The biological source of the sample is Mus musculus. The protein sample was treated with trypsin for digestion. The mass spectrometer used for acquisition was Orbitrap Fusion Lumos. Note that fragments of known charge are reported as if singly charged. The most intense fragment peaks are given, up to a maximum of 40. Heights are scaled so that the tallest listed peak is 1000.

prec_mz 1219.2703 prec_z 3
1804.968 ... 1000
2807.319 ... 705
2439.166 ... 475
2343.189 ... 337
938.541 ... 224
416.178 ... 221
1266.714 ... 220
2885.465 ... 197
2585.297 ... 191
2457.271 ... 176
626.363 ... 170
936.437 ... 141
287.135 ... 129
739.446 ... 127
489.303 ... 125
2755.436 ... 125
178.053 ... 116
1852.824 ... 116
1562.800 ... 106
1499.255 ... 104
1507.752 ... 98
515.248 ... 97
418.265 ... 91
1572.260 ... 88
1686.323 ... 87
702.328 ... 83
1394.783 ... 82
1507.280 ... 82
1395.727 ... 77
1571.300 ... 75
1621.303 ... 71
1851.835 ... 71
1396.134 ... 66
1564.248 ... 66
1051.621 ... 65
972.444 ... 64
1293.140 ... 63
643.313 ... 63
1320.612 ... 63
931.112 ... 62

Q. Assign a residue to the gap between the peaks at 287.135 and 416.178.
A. The gap equals 129.043 and corresponds to glutamate (E), which has a residue mass of 129.043.

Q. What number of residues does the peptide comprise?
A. The peptide is 34 residues long.

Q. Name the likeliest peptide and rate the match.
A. TGQEVQEEAVEIHSEGQPGQQQSQLAQLHASLAK [very strong, 99%]

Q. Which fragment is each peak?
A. 287.135: b3, 416.178: b4, 418.265: y4, 489.303: y5, 515.248: b5, 626.363: y6, 643.313: b6, 739.446: y7, 938.541: y9, 972.444: b9, 1051.621: y10, 1266.714: y12, 1293.140: y24++, 1394.783: y13, 1507.280: y28++, 1571.300: y29++, 1804.968: y17, 1851.835: b17, 1852.824: b17 13C, 2343.189: y22, 2585.297: y24, 2755.436: y26

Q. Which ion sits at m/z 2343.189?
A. m/z 2343.189 is labelled y22, which refers to the last 22 residues (HSEGQPGQQQSQLAQLHASLAK), charge 1+.